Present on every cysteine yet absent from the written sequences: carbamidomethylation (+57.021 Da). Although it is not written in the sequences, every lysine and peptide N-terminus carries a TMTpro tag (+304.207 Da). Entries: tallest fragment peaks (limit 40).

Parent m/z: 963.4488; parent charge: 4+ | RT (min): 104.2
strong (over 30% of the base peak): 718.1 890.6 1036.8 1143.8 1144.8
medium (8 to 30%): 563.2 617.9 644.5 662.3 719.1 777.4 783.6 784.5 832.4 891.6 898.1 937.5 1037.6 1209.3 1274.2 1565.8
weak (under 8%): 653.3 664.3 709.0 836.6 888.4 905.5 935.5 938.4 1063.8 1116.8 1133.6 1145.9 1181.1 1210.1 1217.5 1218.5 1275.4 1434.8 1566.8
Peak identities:
mz,ion
563.2,y5
617.9,b10^2
653.3,b11^2
662.3,y6
664.3,b4
718.1,b12^2
777.4,b5
783.6,b13^2
890.6,y17^2 or b6
937.5,y9
938.4,y9+i
1036.8,b17^2
1133.6,b9
1143.8,y21^2
1209.3,y22^2
1434.8,b12
1565.8,b13
1566.8,b13+i
Possible sequences:
1. AGCALLGGETAEMPDMYPPGEYDLAGFAVGAMER	probable
Molecular formula: C161[13C]7H257N39[15N]2O54S4
Precursor mass error: -0.6 ppm
Intensity explained: 62%
Cleavages seen: 11 of 33
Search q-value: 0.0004
Protein's organism: Homo sapiens
Observed mass: 3849.766 Da
Order not fixed by the main ion series: A1-A4, L6-E9, P14-Y17, P18-A25, G26-A28, G30-R34

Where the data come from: Species sampled: Homo sapiens. Recorded for this sample: material: retina (macular punch inferior to fovea); mixed in multiplex: post-mortem interval 12 h and 18 h, 7 donors; fraction: high pH fraction 26% acetonitrile. Enzyme: trypsin. MS instrument: Orbitrap Eclipse | fragmentation: CID. Expect fragment mass errors of up to 0.5 m/z.